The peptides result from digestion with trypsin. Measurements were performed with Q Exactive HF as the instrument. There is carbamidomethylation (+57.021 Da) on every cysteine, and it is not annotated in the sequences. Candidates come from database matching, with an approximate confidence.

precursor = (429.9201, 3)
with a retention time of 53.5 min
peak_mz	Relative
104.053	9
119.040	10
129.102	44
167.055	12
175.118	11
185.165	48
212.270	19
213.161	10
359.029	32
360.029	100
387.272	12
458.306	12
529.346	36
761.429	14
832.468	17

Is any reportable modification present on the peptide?
No.

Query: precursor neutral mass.
(m/z − 1.00728) × 3 = 1286.738 Da.

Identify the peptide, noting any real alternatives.
1) VIDKATMAAVIR | 0.99

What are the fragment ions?
immonium M	104.05
y1	175.12
a2	185.17
b2	213.16
y3	387.27
y4	458.31
y5	529.35
y7	761.43
y8	832.47

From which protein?
DUF4191 domain-containing protein (PWF71_07630, A0AAJ5VE38, Microbacterium maritypicum), residues 196 to 207; it is shared, with other genes numbering 1.